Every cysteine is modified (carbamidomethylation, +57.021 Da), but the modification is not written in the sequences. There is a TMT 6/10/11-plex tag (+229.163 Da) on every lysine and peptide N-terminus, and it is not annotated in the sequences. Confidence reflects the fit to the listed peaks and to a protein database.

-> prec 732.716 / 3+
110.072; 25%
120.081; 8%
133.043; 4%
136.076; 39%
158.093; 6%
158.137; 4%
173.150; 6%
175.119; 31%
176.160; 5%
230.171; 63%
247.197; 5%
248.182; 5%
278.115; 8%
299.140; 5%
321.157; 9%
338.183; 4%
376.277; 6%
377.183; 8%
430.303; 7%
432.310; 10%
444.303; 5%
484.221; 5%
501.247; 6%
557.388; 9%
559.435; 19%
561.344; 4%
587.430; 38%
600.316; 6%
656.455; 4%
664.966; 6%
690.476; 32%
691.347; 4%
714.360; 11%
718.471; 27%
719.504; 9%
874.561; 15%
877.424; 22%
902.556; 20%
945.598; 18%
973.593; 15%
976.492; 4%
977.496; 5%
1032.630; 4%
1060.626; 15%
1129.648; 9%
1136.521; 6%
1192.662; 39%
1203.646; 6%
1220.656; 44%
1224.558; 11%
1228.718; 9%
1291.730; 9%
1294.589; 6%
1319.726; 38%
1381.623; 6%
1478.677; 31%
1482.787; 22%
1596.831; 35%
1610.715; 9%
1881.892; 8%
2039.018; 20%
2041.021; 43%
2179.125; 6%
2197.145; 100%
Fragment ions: 133.043 -> imm. C(cam), 136.076 -> imm. Y, 158.093 -> y1-17, 175.119 -> y1, 230.171 -> tag ion, 278.115 -> internal YN, 321.157 -> y2-17, 338.183 -> y2, 377.183 -> internal VYN, 484.221 -> y3-17, 501.247 -> y3, 559.435 -> a1, 587.430 -> b1, 600.316 -> y4, 690.476 -> a2, 714.360 -> y5, 718.471 -> b2, 874.561 -> a4, 877.424 -> y6, 902.556 -> b4, 945.598 -> a5, 973.593 -> b5, 976.492 -> y7, 977.496 -> y7 iso1, 1032.630 -> a6, 1060.626 -> b6, 1136.521 -> y8, 1192.662 -> a7, 1220.656 -> b7, 1291.730 -> a8, 1294.589 -> y10, 1319.726 -> b8, 1381.623 -> y11, 1478.677 -> y12, 1482.787 -> b9, 1596.831 -> b10
What it could be:
#1 KMPSASCVYNVYYR (confidence 0.99)
Chemical formula: C93[13C]8H156N22[15N]2O26S2 | Matched intensity: 66% | Bond coverage: 13 of 13 | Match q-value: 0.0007 | From protein: Sortilin-related receptor (SORL1, Q92673) | Protein's organism: Homo sapiens | Neutral mass: 2195.126 Da

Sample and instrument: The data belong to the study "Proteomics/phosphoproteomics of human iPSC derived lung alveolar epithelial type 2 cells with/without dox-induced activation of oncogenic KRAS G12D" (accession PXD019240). The biological source of the sample is Homo sapiens. The sample: strain: iPSC line with NKX2-1 GFP and SFTPC tdTomato reporters; material: iPSC-derived alveolar epithelial type 2 cells; genotype: doxycycline-inducible KRAS G12D in AAVS1; extract: whole proteome; tmt mix: doxycycline vs vehicle. Proteins were digested with trypsin. Instrument = Q Exactive HF-X. Fragment m/z values are singly charged equivalents where a charge could be assigned, and as recorded otherwise.